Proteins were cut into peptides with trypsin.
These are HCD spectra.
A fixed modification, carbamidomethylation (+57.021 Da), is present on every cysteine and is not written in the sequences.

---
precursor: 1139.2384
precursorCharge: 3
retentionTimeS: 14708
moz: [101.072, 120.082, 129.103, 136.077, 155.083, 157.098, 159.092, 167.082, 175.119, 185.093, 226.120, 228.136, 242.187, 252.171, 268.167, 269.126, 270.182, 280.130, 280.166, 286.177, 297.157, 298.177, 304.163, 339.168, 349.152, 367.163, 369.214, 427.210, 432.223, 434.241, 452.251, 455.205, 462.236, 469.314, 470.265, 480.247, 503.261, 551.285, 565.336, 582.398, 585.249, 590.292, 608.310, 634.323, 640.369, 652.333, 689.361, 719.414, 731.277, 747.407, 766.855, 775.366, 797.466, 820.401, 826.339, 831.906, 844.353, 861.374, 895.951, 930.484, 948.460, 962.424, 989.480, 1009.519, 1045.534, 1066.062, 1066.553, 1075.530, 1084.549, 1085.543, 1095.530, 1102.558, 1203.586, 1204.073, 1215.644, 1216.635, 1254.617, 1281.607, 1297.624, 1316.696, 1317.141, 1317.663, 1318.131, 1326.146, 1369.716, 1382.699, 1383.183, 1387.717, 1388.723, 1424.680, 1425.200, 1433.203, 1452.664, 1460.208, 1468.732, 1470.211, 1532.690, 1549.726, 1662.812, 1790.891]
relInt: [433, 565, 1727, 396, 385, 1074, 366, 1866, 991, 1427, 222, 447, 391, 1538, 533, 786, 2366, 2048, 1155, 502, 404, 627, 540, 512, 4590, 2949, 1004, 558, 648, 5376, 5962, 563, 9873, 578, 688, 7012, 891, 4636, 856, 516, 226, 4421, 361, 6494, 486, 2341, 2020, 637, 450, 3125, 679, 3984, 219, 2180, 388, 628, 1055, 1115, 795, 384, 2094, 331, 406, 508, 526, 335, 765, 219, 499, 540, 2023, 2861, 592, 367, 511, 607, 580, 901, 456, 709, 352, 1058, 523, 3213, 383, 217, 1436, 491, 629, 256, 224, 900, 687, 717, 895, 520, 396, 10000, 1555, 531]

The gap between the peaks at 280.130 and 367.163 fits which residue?
The step is 87.033; serine (S) has residue mass 87.032 and matches it.

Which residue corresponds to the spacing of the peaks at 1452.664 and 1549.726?
The residue matching the gap of 97.062 is proline (P), residue mass 97.053.

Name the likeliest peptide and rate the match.
[Gln->pyro-Glu]-QAPSIATIGSTCDLNLKIPGNWFQMVSAQER - firm

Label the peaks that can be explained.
{"175.119": "y1", "304.163": "y2", "432.223": "y3", "503.261": "y4", "590.292": "y5", "689.361": "y6", "820.401": "y7", "948.460": "y8", "1095.530": "y9", "1281.607": "y10", "1452.664": "y12", "1549.726": "y13", "775.366": "y13++", "1662.812": "y14", "831.906": "y14++", "1790.891": "y15", "895.951": "y15++", "1009.519": "y17++", "1066.062": "y18++", "1203.586": "y20++", "1297.624": "y22++", "1326.146": "y23++", "1382.699": "y24++", "1433.203": "y25++", "1468.732": "y26++", "280.130": "b3", "367.163": "b4", "480.247": "b5", "551.285": "b6", "652.333": "b7", "1532.690": "y13-NH3", "766.855": "y13-NH3++", "1317.141": "y23-H2O++", "1460.208": "y26-NH3++", "349.152": "b4-H2O", "462.236": "b5-H2O", "634.323": "b7-H2O", "747.407": "b8-H2O", "155.083": "a2", "339.168": "a4", "452.251": "a5", "157.098": "internal PS-CO", "167.082": "internal PS-H2O", "185.093": "internal PS", "228.136": "internal LN", "242.187": "internal LK", "268.167": "internal IPG", "269.126": "internal PGN", "280.166": "internal PSI-H2O", "286.177": "internal IAT", "298.177": "internal PSI", "369.214": "internal APSI", "455.205": "internal PGNW", "469.314": "internal LNLK", "470.265": "internal PSIAT", "101.072": "immonium Q", "120.082": "immonium F", "159.092": "immonium W"}

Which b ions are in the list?
b3, b4, b5, b6 and b7.

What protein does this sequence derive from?
Filamin-C (FLNC, Q14315), residues 2143 to 2173.

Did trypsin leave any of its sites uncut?
1 (after K17).